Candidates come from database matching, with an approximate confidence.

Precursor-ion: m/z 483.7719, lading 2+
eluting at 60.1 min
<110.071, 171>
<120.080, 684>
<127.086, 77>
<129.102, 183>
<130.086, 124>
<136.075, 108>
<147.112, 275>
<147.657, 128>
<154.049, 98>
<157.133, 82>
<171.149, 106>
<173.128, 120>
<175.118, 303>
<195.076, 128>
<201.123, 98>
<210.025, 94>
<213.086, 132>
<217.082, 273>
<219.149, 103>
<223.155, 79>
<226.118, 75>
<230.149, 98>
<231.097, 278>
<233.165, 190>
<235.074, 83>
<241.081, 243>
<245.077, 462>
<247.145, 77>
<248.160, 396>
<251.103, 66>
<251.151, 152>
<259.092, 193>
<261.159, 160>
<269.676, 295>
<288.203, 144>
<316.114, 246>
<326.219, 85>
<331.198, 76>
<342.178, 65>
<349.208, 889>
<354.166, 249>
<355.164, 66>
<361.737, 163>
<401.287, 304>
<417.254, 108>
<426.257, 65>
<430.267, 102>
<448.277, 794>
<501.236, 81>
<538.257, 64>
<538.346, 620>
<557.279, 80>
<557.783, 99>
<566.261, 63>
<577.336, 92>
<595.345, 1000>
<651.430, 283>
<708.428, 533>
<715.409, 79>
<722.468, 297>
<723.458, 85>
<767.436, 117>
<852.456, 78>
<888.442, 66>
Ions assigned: 110.071 = immonium H; 175.118 = y1; 217.082 = a2; 245.077 = b2; 269.676 = y4++; 288.203 = y2; 316.114 = b3; 326.219 = y5++; 361.737 = y6++; 401.287 = y3; 417.254 = y7-H2O++; 426.257 = y7++; 538.346 = y4; 566.261 = b5; 651.430 = y5; 722.468 = y6
Candidates, best first:
1. DEALHLIR [0.99]
Chemical formula: C42H71N13O13 | Calculated monoisotopic mass: 965.5294 Da | Error: -0.2 ppm | Intensity explained: 30% | Protein match: Uncharacterized protein Rv2226 (Rv2226, P9WLH9) | Precursor neutral mass: 965.529 Da | Stretches of unproven order: none
Probable second peptide in the scan: EELFVTTK, charge 2, m/z 483.76; its peaks: 147.112 = y1; 248.160 = y2; 259.092 = b2; 349.208 = y3; 448.277 = y4; 595.345 = y5; 708.428 = y6

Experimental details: Sample organism: Mycobacterium tuberculosis H37Rv. Protein digestion was performed with trypsin. Spectrometer: Orbitrap Eclipse.